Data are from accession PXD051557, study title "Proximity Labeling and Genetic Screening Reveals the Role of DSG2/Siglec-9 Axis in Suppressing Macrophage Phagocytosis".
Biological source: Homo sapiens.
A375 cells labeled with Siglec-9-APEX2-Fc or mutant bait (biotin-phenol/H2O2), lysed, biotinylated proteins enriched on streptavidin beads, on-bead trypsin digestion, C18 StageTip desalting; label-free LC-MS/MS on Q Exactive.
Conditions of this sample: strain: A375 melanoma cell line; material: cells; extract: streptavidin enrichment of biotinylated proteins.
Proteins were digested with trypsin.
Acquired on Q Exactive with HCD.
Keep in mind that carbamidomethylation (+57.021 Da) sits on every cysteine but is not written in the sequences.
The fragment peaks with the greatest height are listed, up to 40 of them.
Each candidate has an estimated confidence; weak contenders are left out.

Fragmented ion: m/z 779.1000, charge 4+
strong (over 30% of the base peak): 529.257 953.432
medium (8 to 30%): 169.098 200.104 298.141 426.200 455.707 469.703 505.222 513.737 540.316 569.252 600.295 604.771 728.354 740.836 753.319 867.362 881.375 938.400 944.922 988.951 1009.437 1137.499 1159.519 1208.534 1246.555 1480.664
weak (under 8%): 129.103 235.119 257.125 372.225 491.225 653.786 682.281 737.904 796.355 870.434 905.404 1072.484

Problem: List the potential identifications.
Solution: AGQPHSSSDAAQAPAEQPHSSSDAAQAPCPR
Confidence: 0.99

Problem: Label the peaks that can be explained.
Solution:
- internal AP, 169.098
- internal AQ, 200.104
- internal PH, 235.119
- b3, 257.125
- internal PAE, 298.141
- internal PAEQ, 426.200
- b10++, 469.703
- b11++, 505.222
- y4, 529.257
- b12++, 569.252
- y5, 600.295
- b13++, 604.771
- y6, 728.354
- y14++, 740.836
- y15-NH3++, 796.355
- b9, 867.362
- y8, 870.434
- b10, 938.400
- y18-NH3++, 944.922
- y18++, 953.432
- y19++, 988.951
- b11, 1009.437
- y10, 1072.484
- b12, 1137.499
- y11, 1159.519
- b13, 1208.534
- y12, 1246.555
- y14, 1480.664